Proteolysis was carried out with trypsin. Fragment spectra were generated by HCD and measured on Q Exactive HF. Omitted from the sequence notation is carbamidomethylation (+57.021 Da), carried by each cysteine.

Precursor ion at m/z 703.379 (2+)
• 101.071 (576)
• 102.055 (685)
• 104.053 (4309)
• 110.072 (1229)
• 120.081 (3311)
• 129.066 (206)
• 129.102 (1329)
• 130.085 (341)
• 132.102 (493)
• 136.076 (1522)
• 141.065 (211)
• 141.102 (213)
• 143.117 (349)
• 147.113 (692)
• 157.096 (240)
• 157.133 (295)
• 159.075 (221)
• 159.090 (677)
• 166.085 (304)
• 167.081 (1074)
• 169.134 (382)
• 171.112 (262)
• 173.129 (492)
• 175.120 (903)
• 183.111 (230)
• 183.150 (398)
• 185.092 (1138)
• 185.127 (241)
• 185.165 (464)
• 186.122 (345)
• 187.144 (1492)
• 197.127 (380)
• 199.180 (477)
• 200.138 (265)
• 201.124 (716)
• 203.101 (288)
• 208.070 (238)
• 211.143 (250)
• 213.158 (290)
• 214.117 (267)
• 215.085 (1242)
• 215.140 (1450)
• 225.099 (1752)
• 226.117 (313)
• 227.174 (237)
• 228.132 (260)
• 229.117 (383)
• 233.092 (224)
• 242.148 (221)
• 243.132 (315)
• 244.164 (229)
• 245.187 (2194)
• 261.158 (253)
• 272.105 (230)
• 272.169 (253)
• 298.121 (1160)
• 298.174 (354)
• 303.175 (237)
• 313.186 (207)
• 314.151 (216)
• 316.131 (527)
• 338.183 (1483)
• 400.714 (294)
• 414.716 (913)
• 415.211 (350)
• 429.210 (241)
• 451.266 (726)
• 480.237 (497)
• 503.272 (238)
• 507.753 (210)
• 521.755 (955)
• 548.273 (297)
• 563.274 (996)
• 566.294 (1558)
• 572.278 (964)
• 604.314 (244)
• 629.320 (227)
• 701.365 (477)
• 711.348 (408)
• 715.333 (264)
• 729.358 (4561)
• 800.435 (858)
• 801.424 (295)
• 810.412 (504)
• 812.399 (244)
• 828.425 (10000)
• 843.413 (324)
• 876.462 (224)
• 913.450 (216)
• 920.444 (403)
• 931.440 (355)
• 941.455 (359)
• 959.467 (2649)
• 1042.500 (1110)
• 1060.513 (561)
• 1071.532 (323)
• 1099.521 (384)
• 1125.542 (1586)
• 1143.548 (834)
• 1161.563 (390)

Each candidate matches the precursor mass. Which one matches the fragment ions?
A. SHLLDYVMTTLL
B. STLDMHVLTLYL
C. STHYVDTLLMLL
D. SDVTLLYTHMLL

The answer is A, SHLLDYVMTTLL. The matched b and y ions number 13 for A, 1 for B, 3 for C and 3 for D.

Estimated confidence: 99%
Labelled peaks: 104.053 is Imm-M, 110.072 is Imm-H, 132.102 is y_1, 136.076 is Imm-Y, 187.144 is int(TL-CO), 197.127 is int(TL-H2O), 201.124 is int(LD-CO), 215.140 is int(TL), 225.099 is b_2, 227.174 is y_2-H2O, 229.117 is int(LD), 245.187 is y_2, 338.183 is b_3, 414.716 is b_7²⁺, 451.266 is b_4, 480.237 is b_8²⁺, 521.755 is b_9-H2O²⁺, 566.294 is b_5, 572.278 is b_10-H2O²⁺, 701.365 is a_6, 711.348 is b_6-H2O, 729.358 is b_6, 800.435 is a_7, 810.412 is b_7-H2O, 828.425 is b_7, 941.455 is b_8-H2O, 959.467 is b_8, 1042.500 is b_9-H2O, 1060.513 is b_9, 1143.548 is b_10-H2O, 1161.563 is b_10